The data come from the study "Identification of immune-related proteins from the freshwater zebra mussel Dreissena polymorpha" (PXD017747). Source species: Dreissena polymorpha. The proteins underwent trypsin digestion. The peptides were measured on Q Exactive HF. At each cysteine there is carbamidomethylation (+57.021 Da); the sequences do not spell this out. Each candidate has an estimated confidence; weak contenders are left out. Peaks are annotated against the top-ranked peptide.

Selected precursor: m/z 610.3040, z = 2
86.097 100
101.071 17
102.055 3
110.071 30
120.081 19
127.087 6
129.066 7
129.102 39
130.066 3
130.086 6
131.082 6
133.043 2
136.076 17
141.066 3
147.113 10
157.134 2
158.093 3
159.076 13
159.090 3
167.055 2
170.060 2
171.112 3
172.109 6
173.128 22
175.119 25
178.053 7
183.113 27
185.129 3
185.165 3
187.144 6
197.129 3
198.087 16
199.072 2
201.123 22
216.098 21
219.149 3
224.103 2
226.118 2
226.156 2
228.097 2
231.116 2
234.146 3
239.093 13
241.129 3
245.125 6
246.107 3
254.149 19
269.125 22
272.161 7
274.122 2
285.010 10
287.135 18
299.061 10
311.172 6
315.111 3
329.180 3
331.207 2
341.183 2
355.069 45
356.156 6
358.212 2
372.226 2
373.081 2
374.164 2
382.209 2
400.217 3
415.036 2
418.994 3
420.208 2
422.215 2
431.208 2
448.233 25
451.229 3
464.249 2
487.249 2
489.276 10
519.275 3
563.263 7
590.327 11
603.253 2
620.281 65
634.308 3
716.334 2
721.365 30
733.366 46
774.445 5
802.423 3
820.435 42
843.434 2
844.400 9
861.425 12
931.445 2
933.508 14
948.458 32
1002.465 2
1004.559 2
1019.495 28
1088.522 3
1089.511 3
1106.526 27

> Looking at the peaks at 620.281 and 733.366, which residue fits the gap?
Observed difference: 113.085. Matching residue: leucine or isoleucine (L/I). Residue mass: 113.084.

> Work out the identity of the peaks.
imm. L/I (86.097); imm. Q (101.071); int. SA-CO (131.082); imm. C(cam) (133.043); int. SA-H2O (141.066); y1-NH3 (158.093); int. SA (159.076); int. LG (171.112); a2 (173.128); y1 (175.119); b2-H2O (183.113); int. SQ-H2O (198.087); b2 (201.123); int. SQ (216.098); int. SAS-H2O (228.097); int. SAS (246.107); b3-H2O (254.149); int. ASQ-H2O (269.125); b3 (272.161); int. CL (274.122); int. ASQ (287.135); int. SQL-H2O (311.172); int. SQL (329.180); b4-H2O (341.183); int. SASQ (374.164); int. ASQL (400.217); y7-H2O(2+) (422.215); y3 (448.233); b5 (487.249); y4 (563.263); y5-NH3 (603.253); y5 (620.281); y6-NH3 (716.334); y6 (733.366); y7-NH3 (844.400); y7 (861.425); y8 (948.458); y9-NH3 (1002.465); y9 (1019.495); y10-H2O (1088.522); y10 (1106.526)

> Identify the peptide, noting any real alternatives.
ISASQLGDCLR (strong, 90%)

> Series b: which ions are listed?
b2, b3 and b5.